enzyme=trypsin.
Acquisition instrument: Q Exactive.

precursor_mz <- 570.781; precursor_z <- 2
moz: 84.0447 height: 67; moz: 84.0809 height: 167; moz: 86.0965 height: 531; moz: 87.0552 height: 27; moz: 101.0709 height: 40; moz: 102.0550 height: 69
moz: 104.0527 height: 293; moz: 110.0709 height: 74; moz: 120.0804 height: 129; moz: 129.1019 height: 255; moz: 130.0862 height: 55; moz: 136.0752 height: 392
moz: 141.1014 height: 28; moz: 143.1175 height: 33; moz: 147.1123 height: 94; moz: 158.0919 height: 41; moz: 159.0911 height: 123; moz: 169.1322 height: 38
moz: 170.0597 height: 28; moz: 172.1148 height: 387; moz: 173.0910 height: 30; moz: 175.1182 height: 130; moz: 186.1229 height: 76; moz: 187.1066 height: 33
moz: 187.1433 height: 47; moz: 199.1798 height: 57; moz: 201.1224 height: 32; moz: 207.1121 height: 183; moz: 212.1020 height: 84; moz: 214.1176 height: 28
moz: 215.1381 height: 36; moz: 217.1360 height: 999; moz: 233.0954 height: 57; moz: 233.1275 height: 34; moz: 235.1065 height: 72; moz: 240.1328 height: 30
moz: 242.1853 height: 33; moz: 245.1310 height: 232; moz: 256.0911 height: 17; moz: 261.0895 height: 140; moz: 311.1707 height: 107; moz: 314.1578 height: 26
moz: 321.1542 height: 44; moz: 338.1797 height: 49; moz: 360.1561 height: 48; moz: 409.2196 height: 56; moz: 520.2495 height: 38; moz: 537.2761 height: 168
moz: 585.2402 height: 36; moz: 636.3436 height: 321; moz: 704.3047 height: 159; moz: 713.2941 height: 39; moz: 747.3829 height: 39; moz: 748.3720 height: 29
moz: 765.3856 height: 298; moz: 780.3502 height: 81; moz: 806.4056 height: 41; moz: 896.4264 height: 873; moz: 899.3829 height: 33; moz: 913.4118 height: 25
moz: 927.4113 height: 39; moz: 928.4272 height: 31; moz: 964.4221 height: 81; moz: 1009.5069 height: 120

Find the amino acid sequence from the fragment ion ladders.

The 2+ precursor at m/z 570.781 corresponds to a neutral mass of 1139.547 Da.

We read the y series from the C-terminus, starting from water plus a proton (19.018):
y1 175.1182: +156.1004 = R
y2 338.1797: +163.0615 = Y
y3 409.2196: +71.0399 = A
y4 537.2761: +128.0565 = Q
y5 636.3436: +99.0675 = V
y6 765.3856: +129.0420 = E
y7 896.4264: +131.0408 = M
y8 1009.5069: +113.0805 = L/I
Remaining mass between the last y ion and MH+: 131.05 = M

The peptide that matches is MIMEVQAYR, with a calculated mass of 1139.547 Da. The masses do not tell L from I, so that choice is not read from the ladders.

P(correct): 99%
Interpreted peaks:
E-H2O immonium 84.0447
L/I immonium 86.0965
Q immonium 101.0709
E immonium 102.0550
M immonium 104.0527
Y immonium 136.0752
y1-NH3 158.0919
y1 175.1182
int(AY-CO) 207.1121
a2 217.1360
int(ME-CO) 233.0954
int(AY) 235.1065
b2 245.1310
int(ME) 261.0895
y2-NH3 321.1542
y2 338.1797
int(MEV) 360.1561
y3 409.2196
y4-NH3 520.2495
y4 537.2761
y5 636.3436
y6 765.3856
y7 896.4264
y8 1009.5069